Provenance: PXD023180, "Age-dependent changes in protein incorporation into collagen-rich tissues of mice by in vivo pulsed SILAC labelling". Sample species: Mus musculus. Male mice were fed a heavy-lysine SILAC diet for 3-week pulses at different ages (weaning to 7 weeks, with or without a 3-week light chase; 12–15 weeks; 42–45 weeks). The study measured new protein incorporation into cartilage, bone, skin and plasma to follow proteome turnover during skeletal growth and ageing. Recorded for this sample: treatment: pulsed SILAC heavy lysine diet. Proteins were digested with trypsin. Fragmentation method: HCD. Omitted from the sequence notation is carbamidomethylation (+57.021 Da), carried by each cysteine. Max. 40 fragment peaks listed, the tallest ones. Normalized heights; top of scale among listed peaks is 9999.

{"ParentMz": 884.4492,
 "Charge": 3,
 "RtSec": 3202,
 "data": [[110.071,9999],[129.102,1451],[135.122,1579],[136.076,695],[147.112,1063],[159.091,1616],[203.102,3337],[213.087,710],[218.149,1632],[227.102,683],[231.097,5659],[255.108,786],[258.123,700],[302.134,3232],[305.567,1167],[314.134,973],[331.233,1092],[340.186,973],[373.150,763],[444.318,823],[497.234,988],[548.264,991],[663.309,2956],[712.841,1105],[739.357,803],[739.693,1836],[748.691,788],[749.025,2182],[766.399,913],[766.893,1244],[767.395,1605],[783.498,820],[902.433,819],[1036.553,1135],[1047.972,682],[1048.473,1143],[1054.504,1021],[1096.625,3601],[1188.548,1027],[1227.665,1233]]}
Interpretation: TEAWDADKASIHVMPDTPEILLAK, probability 0.99
Cleavages seen: 12 of 23
Species: Mus musculus
Precursor neutral mass: 2650.326 Da
Order not fixed by the main ion series: T1-E2, W4-I11, P15-T17, P18-E19
What each peak is:
- 110.071: immonium H
- 129.102: y1-H2O+
- 147.112: y1+
- 159.091: immonium W
- 203.102: a2+
- 213.087: b2-H2O+
- 218.149: y2+
- 227.102: PE internal
- 231.097: b2+
- 258.123: AW internal
- 302.134: b3+
- 314.134: PDT internal
- 331.233: y3+
- 340.186: PEI internal
- 373.150: AWD internal
- 444.318: y4+
- 663.309: b12++
- 712.841: b13++
- 783.498: y7+
- 1047.972: b19++
- 1048.473: b19++ iso1
- 1096.625: y10+
- 1188.548: b11+
- 1227.665: y11+